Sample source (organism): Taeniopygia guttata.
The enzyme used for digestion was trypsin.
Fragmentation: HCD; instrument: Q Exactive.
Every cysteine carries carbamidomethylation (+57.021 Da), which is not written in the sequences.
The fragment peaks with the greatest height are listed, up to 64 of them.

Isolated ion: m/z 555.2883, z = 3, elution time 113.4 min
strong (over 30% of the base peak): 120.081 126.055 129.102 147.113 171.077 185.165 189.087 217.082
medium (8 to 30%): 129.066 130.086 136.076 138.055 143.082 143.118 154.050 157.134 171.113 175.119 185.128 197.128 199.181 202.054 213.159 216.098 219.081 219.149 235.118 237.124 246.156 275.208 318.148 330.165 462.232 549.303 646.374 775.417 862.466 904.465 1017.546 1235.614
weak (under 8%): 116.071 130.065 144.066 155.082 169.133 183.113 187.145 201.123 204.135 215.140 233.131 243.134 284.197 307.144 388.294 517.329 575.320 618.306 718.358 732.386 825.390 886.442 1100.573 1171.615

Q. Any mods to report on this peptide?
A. Yes, report oxidation on M6.

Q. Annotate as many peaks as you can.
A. 147.11 y1 | 275.21 y2 | 388.29 y3 | 517.33 y4 | 646.37 y5 | 775.42 y6 | 904.47 y7 | 1017.55 y8 | 1235.61 y10 | 618.31 y10^2 | 217.08 b2 | 330.17 b3 | 129.10 y1-H2O | 130.09 y1-NH3 | 886.44 y7-H2O | 1171.62 y10-CH4SO | 189.09 a2 | 284.20 int LVA | 318.15 int VAM[Oxidation]

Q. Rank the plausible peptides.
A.
* SELVAM[Oxidation]LEEEELKK [near certain, 99%]

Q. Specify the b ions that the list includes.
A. b2 and b3.

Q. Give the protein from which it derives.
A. ADP-ribosylation factor-like protein 1 (B5FY71), residues 105 to 118 (not unique: other genes encoding it, 1).